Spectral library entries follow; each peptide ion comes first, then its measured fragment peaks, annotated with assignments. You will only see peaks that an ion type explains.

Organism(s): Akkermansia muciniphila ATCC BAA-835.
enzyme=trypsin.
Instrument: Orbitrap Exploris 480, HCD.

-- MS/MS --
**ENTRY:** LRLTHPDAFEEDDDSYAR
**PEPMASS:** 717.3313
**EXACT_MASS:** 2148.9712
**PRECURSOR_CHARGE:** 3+
Peak m/z	Relative intensity	Ion
110.071	10.0	imm. H
120.081	7.8	imm. F
136.076	4.1	imm. Y
175.119	10.7	y1
213.087	18.2	int(PD)
284.124	19.9	int(PDA)
311.196	7.7	b5^2
409.221	4.3	y3
417.236	100.0	b7^2
431.192	7.0	int(PDAF)
452.754	63.7	b8^2
484.323	6.8	b4
496.252	22.6	y4
526.289	22.7	b9^2
560.235	4.6	int(PDAFE)
590.809	28.8	b10^2
593.389	16.2	a5
611.278	18.1	y5
621.384	95.0	b5
655.331	9.6	b11^2
711.328	13.6	prec-18^3
712.846	6.8	b12^2
726.303	20.8	y6
756.298	7.9	y13-18^2
765.306	27.8	y13^2
827.873	6.0	b14^2
833.466	9.2	b7
841.333	34.4	y7
904.501	9.4	b8
952.357	6.7	y8-18
970.376	50.5	y8
1051.565	4.8	b9
1081.406	9.8	y9-18
1099.418	48.2	y9
1246.487	26.2	y10
1317.526	20.8	y11
1432.554	9.7	y12
1529.609	4.4	y13
Confidence: very strong

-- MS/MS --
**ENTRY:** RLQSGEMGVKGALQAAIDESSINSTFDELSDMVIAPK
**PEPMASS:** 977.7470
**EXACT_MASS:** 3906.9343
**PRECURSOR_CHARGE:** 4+
Peak m/z	Relative intensity	Ion
120.081	28.7	imm. F
129.102	23.2	y1-18
147.113	16.0	y1
226.155	10.2	y2-18
244.166	89.7	y2
245.077	14.8	int(DE)
315.203	100.0	y3
428.288	27.7	y4
509.607	12.5	b15^3
527.358	13.6	y5
533.290	14.5	b16^3
570.981	10.2	b17^3
607.821	7.8	b12^2
658.399	10.2	y6
664.365	11.1	b13^2
671.349	13.8	b6
728.391	18.2	b14^2
763.910	29.9	b15^2
773.427	17.8	y7
799.430	55.6	b16^2
802.385	15.1	b7
815.088	9.2	b24^3
855.972	54.5	b17^2
859.415	8.4	b8
860.456	51.5	y8
913.487	38.5	b18^2
958.480	46.5	b9
973.534	27.8	y9
1012.523	8.0	b20-18^2
1013.016	10.9	b20-17^2
1021.524	16.6	b20^2
1056.040	51.9	b21-18^2
1065.045	27.4	b21^2
1086.580	10.1	b10
1102.583	14.6	y10
1112.581	17.7	b22-18^2
1121.586	27.7	b22^2
1143.614	14.5	b11
1178.606	22.4	b23^2
1217.611	35.9	y11
1263.647	8.2	b25-18^2
1264.130	11.6	b25-17^2
1272.649	7.9	b25^2
1346.684	8.3	y12-18
1364.678	22.0	y12
1465.736	9.3	y13
1468.216	8.0	b28^2
1666.816	7.7	y15
Confidence: very strong

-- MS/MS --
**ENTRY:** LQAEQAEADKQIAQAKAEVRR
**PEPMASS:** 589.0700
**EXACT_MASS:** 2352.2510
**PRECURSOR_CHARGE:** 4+
Peak m/z	Relative intensity	Ion
101.071	15.0	imm. Q
102.055	6.8	imm. E
173.092	13.1	int(AE-28)
175.119	14.1	y1
200.103	5.4	int(QA)
201.087	12.1	int(AE)
225.123	17.0	b2-17
240.098	4.4	int(EQ-18)
242.150	41.3	b2
258.108	4.6	int(EQ)
311.134	4.1	int(QAE-18)
313.187	6.5	b3
329.145	16.2	int(QAE)
400.183	4.6	int(AEQA)
466.619	4.2	y12^3
514.801	15.6	y9^2
528.637	6.3	y14^3
571.345	13.4	y10^2
571.658	6.0	y15^3
595.332	17.5	y16^3
635.374	19.8	y11^2
638.017	18.7	y17^3
681.033	18.3	y18^3
704.711	100.0	y19^3
747.396	9.6	y20^3
756.935	19.8	y13^2
783.944	4.3	y14-17^2
792.453	35.8	y14^2
848.467	6.4	y15-17^2
856.976	42.5	y15^2
883.981	4.5	y16-17^2
892.494	56.9	y16^2
947.516	5.4	y17-18^2
948.013	12.2	y17-17^2
956.523	21.0	y17^2
1021.046	6.1	y18^2
Confidence: very strong

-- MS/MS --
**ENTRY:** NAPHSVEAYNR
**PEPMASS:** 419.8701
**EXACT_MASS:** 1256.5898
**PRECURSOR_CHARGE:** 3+
Peak m/z	Relative intensity	Ion
102.055	40.6	imm. E
110.071	18.5	imm. H
112.087	8.9	imm. R-17
136.076	46.0	imm. Y
158.092	51.4	a2
175.119	100.0	y1
186.087	11.1	b2
272.136	9.8	y2-17
289.164	66.6	y2
452.225	58.8	y3
479.232	15.8	y8-18^2
488.236	34.3	y8^2
523.263	67.3	y4
527.761	15.1	y9-18^2
536.760	20.1	y9^2
634.294	17.5	y5-18
652.306	36.2	y5
751.369	16.1	y6
820.396	9.7	y7-18
838.405	64.2	y7
975.461	9.5	y8
Confidence: very strong